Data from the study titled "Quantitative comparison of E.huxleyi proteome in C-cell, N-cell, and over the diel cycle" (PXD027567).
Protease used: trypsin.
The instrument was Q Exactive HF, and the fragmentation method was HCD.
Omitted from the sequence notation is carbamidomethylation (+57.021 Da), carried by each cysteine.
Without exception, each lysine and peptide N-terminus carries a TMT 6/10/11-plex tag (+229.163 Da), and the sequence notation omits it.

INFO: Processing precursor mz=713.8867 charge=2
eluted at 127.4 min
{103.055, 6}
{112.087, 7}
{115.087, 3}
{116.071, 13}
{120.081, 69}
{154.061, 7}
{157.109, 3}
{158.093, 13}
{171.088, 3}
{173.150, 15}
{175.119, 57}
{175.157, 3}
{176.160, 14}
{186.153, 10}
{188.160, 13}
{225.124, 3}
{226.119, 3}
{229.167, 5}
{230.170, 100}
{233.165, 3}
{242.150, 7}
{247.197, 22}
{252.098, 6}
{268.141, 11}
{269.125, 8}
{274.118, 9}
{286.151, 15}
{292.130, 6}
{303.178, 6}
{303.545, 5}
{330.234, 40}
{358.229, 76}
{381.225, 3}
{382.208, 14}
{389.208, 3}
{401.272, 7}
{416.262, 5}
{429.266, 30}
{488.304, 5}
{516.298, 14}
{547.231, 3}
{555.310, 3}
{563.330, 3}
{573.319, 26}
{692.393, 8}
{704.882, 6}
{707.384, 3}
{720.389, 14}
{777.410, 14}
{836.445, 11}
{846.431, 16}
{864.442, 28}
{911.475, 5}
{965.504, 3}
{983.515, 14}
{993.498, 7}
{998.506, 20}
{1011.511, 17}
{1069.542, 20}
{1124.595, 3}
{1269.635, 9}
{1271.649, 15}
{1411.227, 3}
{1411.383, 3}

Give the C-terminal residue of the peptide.
Arginine, symbol R.

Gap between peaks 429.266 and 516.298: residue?
It works out to 87.032, which fits serine (S) (residue mass 87.032).

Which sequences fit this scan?
QASGFGSFLQR
Reliability: 0.99
Lower-ranked matches: n/a

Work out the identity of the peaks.
112.087 is imm. R-NH3, 120.081 is imm. F, 157.109 is y1-H2O, 158.093 is y1-NH3, 175.119 is y1, 230.170 is intact tag, 242.150 is int. LQ, 274.118 is int. SGF-H2O, 286.151 is y2-NH3, 292.130 is int. SGF, 303.178 is y2, 330.234 is a1, 358.229 is b1, 401.272 is a2, 416.262 is y3, 429.266 is b2, 488.304 is a3, 516.298 is b3, 555.310 is b4-H2O, 563.330 is y4, 573.319 is b4, 692.393 is a5, 704.882 is parent-H2O++, 707.384 is y6, 720.389 is b5, 777.410 is b6, 836.445 is y7-H2O, 846.431 is b7-H2O, 864.442 is b7, 911.475 is y8, 983.515 is a8, 993.498 is b8-H2O, 998.506 is y9, 1011.511 is b8, 1069.542 is y10, 1124.595 is b9

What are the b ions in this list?
b1, b2, b3, b4, b5, b6, b7, b8 and b9.